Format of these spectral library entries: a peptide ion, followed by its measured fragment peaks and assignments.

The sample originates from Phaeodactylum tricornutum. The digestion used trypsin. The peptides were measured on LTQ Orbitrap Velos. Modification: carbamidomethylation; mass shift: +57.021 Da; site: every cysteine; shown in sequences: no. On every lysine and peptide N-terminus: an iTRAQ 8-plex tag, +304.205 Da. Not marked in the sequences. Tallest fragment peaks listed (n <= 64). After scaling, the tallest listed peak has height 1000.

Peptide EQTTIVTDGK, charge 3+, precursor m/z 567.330
136.076 ... 18
139.087 ... 62
141.094 ... 193
143.101 ... 207
145.107 ... 172
147.109 ... 156
149.116 ... 55
157.097 ... 173
158.081 ... 157
159.104 ... 132
160.088 ... 89
161.111 ... 179
162.095 ... 127
162.114 ... 187
163.098 ... 531
165.118 ... 29
175.119 ... 59
177.113 ... 71
201.124 ... 26
201.184 ... 41
203.183 ... 21
205.191 ... 28
207.137 ... 39
217.082 ... 18
219.194 ... 66
221.195 ... 27
223.201 ... 54
259.093 ... 42
274.187 ... 98
281.659 ... 25
291.185 ... 29
304.209 ... 32
305.210 ... 1000 whole tag
316.151 ... 73
322.237 ... 66
323.176 ... 50
323.219 ... 35
364.696 ... 124
365.141 ... 18
373.701 ... 160
374.268 ... 188
379.241 ... 29
380.242 ... 238
392.278 ... 664
430.245 ... 31
434.252 ... 73 b1
451.316 ... 87 y1
508.337 ... 191 y2
549.275 ... 60
550.275 ... 75
562.309 ... 64 b2
623.362 ... 131 y3
645.346 ... 37 b3-H2O
663.357 ... 47 b3
706.400 ... 19 y4-H2O
720.378 ... 33
724.411 ... 205 y4
746.395 ... 158 b4-H2O
764.405 ... 180 b4
823.479 ... 82 y5
849.491 ... 21 a5
859.482 ... 39 b5-H2O
877.490 ... 142 b5
976.561 ... 33 b6
Confidence: 0.99

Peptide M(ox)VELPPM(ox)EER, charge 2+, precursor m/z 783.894
110.072 ... 87
112.087 ... 57 imm. R-NH3
136.076 ... 81
139.086 ... 93
141.095 ... 91
143.101 ... 100
145.107 ... 128
147.108 ... 60
149.116 ... 121
157.097 ... 365
158.081 ... 425
159.104 ... 336
160.088 ... 229
161.111 ... 532
162.095 ... 405
162.114 ... 604
163.098 ... 1000
165.118 ... 69
175.119 ... 489 y1
177.114 ... 773
201.184 ... 344
203.184 ... 123
205.190 ... 152
209.144 ... 122
219.194 ... 224
221.194 ... 112
223.159 ... 56
223.201 ... 114
290.175 ... 93
304.162 ... 278 y2
305.209 ... 166 whole tag
322.236 ... 60
323.219 ... 62
362.233 ... 95
388.247 ... 294
433.204 ... 54 y3
433.305 ... 77
451.314 ... 77
452.246 ... 210 b1
487.316 ... 76 b2-CH4SO
585.263 ... 161
613.295 ... 94 y5-CH4SO
616.358 ... 253 b3-CH4SO
650.312 ... 104
676.876 ... 144
680.352 ... 185 b3
693.320 ... 235
708.873 ... 56
710.347 ... 583 y6-CH4SO
719.894 ... 296
729.439 ... 158 b4-CH4SO
751.895 ... 103 prec-CH4SO++
765.463 ... 60
774.341 ... 108 y6
793.441 ... 130 b4
823.431 ... 224 y7-CH4SO
952.475 ... 193 y8-CH4SO
1051.543 ... 248 y9-CH4SO
1061.520 ... 57
1108.556 ... 63
1134.579 ... 698 b7
1198.575 ... 137
1220.604 ... 76
1294.671 ... 78
Confidence: 0.99

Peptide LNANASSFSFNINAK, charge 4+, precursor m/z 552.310
110.071 ... 94
136.075 ... 176
141.102 ... 67
157.097 ... 109
161.111 ... 77
175.119 ... 95
183.149 ... 69
185.128 ... 96
186.088 ... 62
219.195 ... 125
221.195 ... 80
228.134 ... 67
235.107 ... 64
262.118 ... 69
266.671 ... 67
293.164 ... 129
296.162 ... 77
302.189 ... 122
304.126 ... 70
305.207 ... 278
338.184 ... 66
359.212 ... 99
376.247 ... 73
379.246 ... 62
394.730 ... 252
404.279 ... 110
416.283 ... 136
418.296 ... 275 b1
451.316 ... 1000 y1
453.718 ... 94
460.239 ... 85
494.808 ... 233
496.809 ... 182
503.347 ... 66
522.353 ... 609 y2
530.306 ... 85
532.336 ... 234 b2
534.308 ... 59
564.400 ... 249
580.802 ... 70
581.294 ... 62
589.396 ... 123
589.808 ... 81
598.805 ... 72
603.372 ... 196 b3
619.368 ... 124 y3-NH3
635.447 ... 89
636.393 ... 487 y3
638.357 ... 77
660.436 ... 163
669.393 ... 127
678.321 ... 74
693.422 ... 117
706.915 ... 152
717.424 ... 133 b4
749.476 ... 83 y4
785.924 ... 63
788.450 ... 100 b5
822.404 ... 153
863.531 ... 122 y5
889.454 ... 60
944.521 ... 78
977.464 ... 190
1090.525 ... 81
Confidence: 0.99